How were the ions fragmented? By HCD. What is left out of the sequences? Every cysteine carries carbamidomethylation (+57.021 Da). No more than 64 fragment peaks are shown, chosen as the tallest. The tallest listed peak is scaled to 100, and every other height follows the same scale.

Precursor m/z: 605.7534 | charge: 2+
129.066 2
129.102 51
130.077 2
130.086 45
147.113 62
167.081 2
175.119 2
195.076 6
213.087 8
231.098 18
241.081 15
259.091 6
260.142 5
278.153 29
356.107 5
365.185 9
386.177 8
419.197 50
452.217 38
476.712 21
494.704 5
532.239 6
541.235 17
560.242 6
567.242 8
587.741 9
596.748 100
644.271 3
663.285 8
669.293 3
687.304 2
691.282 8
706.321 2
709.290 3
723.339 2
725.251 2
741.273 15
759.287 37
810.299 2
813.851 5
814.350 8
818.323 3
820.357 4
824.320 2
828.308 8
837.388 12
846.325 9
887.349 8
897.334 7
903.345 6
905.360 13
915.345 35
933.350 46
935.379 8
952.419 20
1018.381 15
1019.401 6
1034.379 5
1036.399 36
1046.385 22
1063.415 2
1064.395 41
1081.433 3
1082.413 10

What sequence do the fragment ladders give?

The 2+ precursor ion, m/z 605.7534, has neutral mass 1209.492 Da.

Stepping through the y ions from the C-terminus, beginning from water plus a proton (19.018):
y1 147.113: +128.095 = K
y2 278.153: +131.040 = M
y3 365.185: +87.032 = S
y4 452.217: +87.032 = S
y5 567.242: +115.025 = D
y6 723.339: +156.097 = R
y7 837.388: +114.049 = N
y8 952.419: +115.031 = D
Remainder from the last y ion to MH+: 258.08 = tentatively E + E

In the b series, reading runs from the N-terminus and begins at a proton (1.007):
b2 259.091: +258.084 = tentatively E + E
b 644.271: +385.180 = a gap that this step does not resolve
b 759.287: +115.016 = D
b 846.325: +87.038 = S
b 933.350: +87.025 = S
b 1064.395: +131.045 = M
Remaining mass between the last b ion and MH+ - H2O: 128.09 = K

These singly charged ions give only part of the sequence: [258.084 Da]DNRDSSMK.

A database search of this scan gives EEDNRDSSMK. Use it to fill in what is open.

258.084: EE, 258.085 by calculation
The peptide's calculated mass is 1209.493 Da.

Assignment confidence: confident
Peak identities: 129.102 = y1-H2O, 130.086 = y1-NH3, 147.113 = y1, 231.098 = a2, 241.081 = b2-H2O, 259.091 = b2, 260.142 = y2-H2O, 278.153 = y2, 356.107 = b3-H2O, 365.185 = y3, 386.177 = int DNR, 419.197 = y7^2+, 452.217 = y4, 476.712 = y8^2+, 541.235 = y9^2+, 567.242 = y5, 596.748 = prec-H2O^2+, 644.271 = b5, 706.321 = y6-NH3, 723.339 = y6, 741.273 = b6-H2O, 759.287 = b6, 818.323 = a7, 820.357 = y7-NH3, 828.308 = b7-H2O, 837.388 = y7, 846.325 = b7, 905.360 = a8, 915.345 = b8-H2O, 933.350 = b8, 935.379 = y8-NH3, 952.419 = y8, 1036.399 = a9, 1046.385 = b9-H2O, 1064.395 = b9